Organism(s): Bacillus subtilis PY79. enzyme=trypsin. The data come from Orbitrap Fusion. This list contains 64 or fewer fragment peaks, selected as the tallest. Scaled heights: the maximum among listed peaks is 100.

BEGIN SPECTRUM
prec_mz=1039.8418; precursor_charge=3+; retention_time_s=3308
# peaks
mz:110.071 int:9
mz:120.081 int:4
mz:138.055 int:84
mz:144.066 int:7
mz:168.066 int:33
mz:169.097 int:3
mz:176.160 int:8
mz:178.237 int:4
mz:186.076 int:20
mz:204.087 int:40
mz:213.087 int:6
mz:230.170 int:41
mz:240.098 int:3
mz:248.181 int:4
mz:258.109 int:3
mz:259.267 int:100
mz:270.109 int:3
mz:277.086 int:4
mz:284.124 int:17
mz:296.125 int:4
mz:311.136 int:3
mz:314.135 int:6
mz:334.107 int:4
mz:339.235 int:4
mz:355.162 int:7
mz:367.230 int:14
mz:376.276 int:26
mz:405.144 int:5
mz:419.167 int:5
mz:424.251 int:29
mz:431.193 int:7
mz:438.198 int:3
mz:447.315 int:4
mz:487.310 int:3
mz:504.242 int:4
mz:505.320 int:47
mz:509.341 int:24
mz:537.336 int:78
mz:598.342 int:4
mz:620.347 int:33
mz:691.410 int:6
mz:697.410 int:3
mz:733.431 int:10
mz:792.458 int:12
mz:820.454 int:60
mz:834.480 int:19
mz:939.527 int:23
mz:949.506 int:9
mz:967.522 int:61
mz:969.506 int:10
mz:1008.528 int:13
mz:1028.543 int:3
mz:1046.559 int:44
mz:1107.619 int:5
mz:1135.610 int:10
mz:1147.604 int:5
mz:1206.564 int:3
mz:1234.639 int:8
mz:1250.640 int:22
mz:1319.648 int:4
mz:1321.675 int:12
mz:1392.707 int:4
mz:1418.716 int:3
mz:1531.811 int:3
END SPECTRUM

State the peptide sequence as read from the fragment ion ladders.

The 3+ precursor at m/z 1039.8418 corresponds to a neutral mass of 3116.504 Da.

The y ions, taken from the C-terminus, build up from water plus a proton (19.018):
y1 376.276: +357.258 = K(+229.16)
y2 505.320: +129.044 = E
y3 620.347: +115.027 = D
y4 733.431: +113.084 = L/I
y5 834.480: +101.049 = T
y6 949.506: +115.026 = D
y7 1046.559: +97.053 = P
y8 1147.604: +101.045 = T
y9 1234.639: +87.035 = S
y11 1392.707: +158.068 = a mass that would fit A + S, or G + T
Last y ion to whole peptide (MH+): 1724.80 = unidentified residues

b fragments, read from the N-terminus, starting with one proton (1.007):
b1 367.230: +366.223 = H with the terminal +229.16
b2 424.251: +57.021 = G
b3 537.336: +113.085 = L/I
b5 691.410: +154.074 = a mass that would fit G + P
b6 820.454: +129.044 = E
b7 967.522: +147.068 = F
b9 1135.610: +168.088 = a mass that would fit A + P
b10 1250.640: +115.030 = D
b11 1321.675: +71.035 = A

The complement of y 1392.707 lies 404.14 from b 1321.675: unidentified residues

Result: [+229.1629]-HGL[154.074 Da]EF[168.088 Da]DA[404.14 Da][158.068 Da]STPDTLDEK[+229.1629], incomplete where a mass is shown. L = Leu or Ile.

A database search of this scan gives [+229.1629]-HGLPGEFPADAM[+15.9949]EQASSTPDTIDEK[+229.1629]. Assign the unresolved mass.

The gap of 154.074 is PG, calculated 154.074.
The gap of 168.088 is PA, calculated 168.090.
The gap of 404.14 is M[+15.9949]EQ, calculated 404.137.
The gap of 158.068 is AS, calculated 158.069.
Its calculated mass is 3116.501 Da, and the precursor gives 3116.504.

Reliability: very high, 99%
Explained peaks: 537.336: b3 | 967.522: b7 | 820.454: b6 | 505.320: y2 | 1046.559: y7 | 230.170: intact tag | 620.347: y3 | 424.251: b2 | 376.276: y1 | 509.341: a3 | 939.527: a7 | 1250.640: b10 | 834.480: y5 | 284.124: internal PGE | 367.230: b1 | 1321.675: b11 | 792.458: a6 | 1135.610: b9 | 733.431: y4 | 949.506: y6 | 110.071: Imm-H | 1234.639: y9 | 431.193: internal PGEF | 355.162: internal PADA | 691.410: b5 | 314.135: internal TPD | 213.087: internal PD | 1107.619: a9 | 1147.604: y8 | 405.144: internal M[+15.9949]EQ | 120.081: Imm-F | 334.107: internal DAM[+15.9949] | 296.125: internal TPD-H2O | 1392.707: y11 | 339.235: a1 | 277.086: internal M[+15.9949]E | 240.098: internal EQ-H2O | 1028.543: y7-H2O | 487.310: y2-H2O | 169.097: internal PA | 258.109: internal EQ